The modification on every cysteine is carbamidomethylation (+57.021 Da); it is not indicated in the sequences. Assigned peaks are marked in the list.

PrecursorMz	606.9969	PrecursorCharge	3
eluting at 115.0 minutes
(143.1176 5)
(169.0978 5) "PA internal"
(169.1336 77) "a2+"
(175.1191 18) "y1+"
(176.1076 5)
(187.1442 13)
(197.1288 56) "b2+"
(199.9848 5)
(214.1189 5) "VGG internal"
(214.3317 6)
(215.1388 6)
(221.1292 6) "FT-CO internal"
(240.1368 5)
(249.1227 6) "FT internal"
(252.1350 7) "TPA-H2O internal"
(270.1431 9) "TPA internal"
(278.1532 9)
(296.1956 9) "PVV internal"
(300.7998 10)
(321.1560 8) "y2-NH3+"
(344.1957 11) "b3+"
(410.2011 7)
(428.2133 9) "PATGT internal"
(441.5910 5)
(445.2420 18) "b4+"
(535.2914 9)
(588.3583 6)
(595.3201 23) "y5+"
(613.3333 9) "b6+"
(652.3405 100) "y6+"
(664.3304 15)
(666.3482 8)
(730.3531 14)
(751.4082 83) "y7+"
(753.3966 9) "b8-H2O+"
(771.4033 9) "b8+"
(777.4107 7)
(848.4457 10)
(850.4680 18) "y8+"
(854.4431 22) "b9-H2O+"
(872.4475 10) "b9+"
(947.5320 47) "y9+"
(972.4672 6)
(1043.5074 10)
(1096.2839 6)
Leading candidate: PVFTPATGTPVVGGLSYR 99%
Calculated mass: 1817.9676 Da | Intensity explained: 77% | Backbone bonds with an ion: 11 of 17 | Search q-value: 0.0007 | Source protein: Arginase-1 (Arg1, P07824) | Protein positions: 238-255 | Organism: Rattus norvegicus | Termini: one end was not made by the enzyme | Order taken from the database: P1-V2, P5-A6, T7-G8, G14-Y17

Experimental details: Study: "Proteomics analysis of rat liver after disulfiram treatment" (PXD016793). The biological source of the sample is Rattus norvegicus. Experimental condition: strain: Sprague-Dawley; material: liver; treatment: none (standard diet alone); dose: 0 mg/kg body weight; medium: standard diet; time: 12 weeks. Peptides were generated by digestion with trypsin. The instrument in this experiment was Q Exactive; ions were fragmented by HCD.